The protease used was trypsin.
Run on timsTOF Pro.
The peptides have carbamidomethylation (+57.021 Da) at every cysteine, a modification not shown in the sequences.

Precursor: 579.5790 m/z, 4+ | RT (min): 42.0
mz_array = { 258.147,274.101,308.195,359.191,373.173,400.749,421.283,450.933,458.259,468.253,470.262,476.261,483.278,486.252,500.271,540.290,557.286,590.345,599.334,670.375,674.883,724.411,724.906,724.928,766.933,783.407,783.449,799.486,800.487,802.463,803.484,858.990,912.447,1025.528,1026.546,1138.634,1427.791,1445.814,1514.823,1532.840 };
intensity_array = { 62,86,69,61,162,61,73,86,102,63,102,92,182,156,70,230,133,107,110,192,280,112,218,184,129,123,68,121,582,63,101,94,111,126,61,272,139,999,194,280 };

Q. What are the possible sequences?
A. VTGDIIALSPPLILEKDHIDR [near certain]

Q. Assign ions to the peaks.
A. b3 = 258.147, int TGD = 274.101, int PPL = 308.195, b4 = 373.173, int PPLI = 421.283, a5 = 458.259, b5-H2O = 468.253, b5 = 486.252, y4 = 540.290, b6 = 599.334, b7 = 670.375, y11 2+ = 674.883, y13 2+ = 766.933, y6 = 783.407, b8 = 783.449, y15 2+ = 858.990, y7 = 912.447, y8 = 1025.528, y9 = 1138.634, y12-H2O = 1427.791, y12 = 1445.814, y13-H2O = 1514.823, y13 = 1532.840

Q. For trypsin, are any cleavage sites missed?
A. The chain stayed uncut after K16, which makes 1.

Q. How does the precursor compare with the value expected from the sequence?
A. Expected m/z 579.5797; deviation -1.2 ppm.

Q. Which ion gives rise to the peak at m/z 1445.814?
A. m/z 1445.814 is y12: the last 12 residues (PPLILEKDHIDR), charge 1+.